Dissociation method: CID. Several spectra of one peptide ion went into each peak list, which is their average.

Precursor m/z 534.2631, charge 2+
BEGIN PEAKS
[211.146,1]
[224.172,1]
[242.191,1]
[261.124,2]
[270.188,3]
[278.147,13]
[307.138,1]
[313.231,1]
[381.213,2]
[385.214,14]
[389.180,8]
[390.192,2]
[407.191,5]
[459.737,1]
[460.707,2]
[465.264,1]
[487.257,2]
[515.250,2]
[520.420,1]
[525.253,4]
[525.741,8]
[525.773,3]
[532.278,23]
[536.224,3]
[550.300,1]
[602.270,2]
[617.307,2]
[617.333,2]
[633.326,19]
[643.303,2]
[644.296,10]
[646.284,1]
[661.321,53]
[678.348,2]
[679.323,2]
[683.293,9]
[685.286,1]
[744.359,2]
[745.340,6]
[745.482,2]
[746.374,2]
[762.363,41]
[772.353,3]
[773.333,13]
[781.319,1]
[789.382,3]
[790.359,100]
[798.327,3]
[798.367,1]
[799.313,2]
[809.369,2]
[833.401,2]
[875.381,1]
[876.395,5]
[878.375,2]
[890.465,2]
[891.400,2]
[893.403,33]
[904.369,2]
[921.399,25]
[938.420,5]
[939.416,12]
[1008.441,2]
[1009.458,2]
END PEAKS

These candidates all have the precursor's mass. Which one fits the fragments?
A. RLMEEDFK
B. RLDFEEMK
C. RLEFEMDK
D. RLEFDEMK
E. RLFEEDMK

Option B: RLDFEEMK.

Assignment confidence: very strong
Peaks accounted for:
a2	242.191
y2-NH3	261.124
b2	270.188
y2	278.147
b3	385.214
y3-H2O	389.180
y3	407.191
b4-NH3	515.250
parent-H2O^2	525.253
parent-NH3^2	525.741
b4	532.278
y4	536.224
a5	633.326
b5-H2O	643.303
b5-NH3	644.296
b5	661.321
y5	683.293
a6	762.363
b6-H2O	772.353
b6-NH3	773.333
b6	790.359
y6	798.327
y7-H2O	893.403
b7-NH3	904.369
b7	921.399